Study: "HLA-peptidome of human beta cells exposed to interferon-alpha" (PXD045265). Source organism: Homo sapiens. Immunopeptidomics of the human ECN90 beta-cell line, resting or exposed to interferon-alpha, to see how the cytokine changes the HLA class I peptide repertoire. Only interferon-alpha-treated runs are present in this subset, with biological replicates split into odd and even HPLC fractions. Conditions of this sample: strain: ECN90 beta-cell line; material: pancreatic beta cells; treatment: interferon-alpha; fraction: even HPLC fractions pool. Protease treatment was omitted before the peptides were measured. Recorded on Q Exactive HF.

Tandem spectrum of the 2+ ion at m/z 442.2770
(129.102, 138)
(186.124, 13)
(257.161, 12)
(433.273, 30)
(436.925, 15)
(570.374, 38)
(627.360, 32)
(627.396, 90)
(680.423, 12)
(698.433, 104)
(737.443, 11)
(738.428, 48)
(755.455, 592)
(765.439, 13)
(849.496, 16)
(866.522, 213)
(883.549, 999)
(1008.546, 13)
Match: KGAGPLRGK (firm, 98%)
PTMs: none | Molecular formula: C38H70N14O10 | Calculated mass: 882.5399 Da | Precursor mass error: -0.6 ppm | Bond coverage: 6 of 8 | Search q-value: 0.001 | From protein: TP53-binding protein 1 (TP53BP1, Q12888) | Location: 1332-1340 | Order not fixed by the main ion series: P5-R7
Fragment annotation:
570.374: y5
627.396: y6
698.433: y7
755.455: y8
186.124: b2
257.161: b3
680.423: b7
737.443: b8
129.102: y1-H2O
738.428: y8-NH3
433.273: parent-H2O²⁺
883.549: parent